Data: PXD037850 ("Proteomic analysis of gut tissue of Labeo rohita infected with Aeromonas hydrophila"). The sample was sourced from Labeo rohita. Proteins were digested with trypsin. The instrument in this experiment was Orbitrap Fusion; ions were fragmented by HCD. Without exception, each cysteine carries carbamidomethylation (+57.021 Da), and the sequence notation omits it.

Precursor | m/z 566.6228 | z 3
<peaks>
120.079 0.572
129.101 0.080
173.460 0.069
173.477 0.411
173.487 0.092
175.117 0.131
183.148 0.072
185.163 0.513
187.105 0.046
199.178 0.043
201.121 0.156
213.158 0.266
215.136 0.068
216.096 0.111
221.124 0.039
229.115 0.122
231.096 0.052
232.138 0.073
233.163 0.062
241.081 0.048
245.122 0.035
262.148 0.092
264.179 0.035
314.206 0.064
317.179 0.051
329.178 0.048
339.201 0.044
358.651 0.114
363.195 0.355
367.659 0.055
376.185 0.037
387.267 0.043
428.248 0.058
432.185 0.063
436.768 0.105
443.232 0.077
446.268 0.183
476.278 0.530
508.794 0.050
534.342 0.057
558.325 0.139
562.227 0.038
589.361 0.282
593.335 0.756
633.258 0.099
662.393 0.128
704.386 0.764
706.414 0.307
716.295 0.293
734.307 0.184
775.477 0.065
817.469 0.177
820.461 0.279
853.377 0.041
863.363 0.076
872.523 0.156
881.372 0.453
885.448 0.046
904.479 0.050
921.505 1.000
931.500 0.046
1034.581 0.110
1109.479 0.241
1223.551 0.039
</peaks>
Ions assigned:
- 175.117: y1
- 262.148: y2
- 363.195: y3
- 476.278: y4
- 589.361: y5
- 704.386: y6
- 817.469: y7
- 562.227: b5
- 633.258: b6
- 734.307: b7
- 367.659: b7^2
- 881.372: b8
- 1109.479: b10
- 245.122: y2-NH3
- 716.295: b7-H2O
- 358.651: b7-H2O^2
- 863.363: b8-H2O
- 432.185: b8-H2O^2
- 853.377: a8
- 201.121: int(ID-CO)
- 215.136: int(LT)
- 229.115: int(ID)
- 376.185: int(FID)
- 120.079: Imm-F
Top candidate: KGTDCATFIDILTSR (99%)
Modifications: only the fixed ones | Formula: C72H120N20O25S | Share of listed intensity explained: 46% | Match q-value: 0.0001 | Observed mass: 1696.847 Da | Residues the ladder does not order: K1-C5
Probable second peptide in the scan: VLTNIFTIGR [z=2] - b2 213.158, y2 232.138, b3 314.206, b4 428.248, y4 446.268, y5 593.335, y6 706.414, y7 820.461, y8 921.505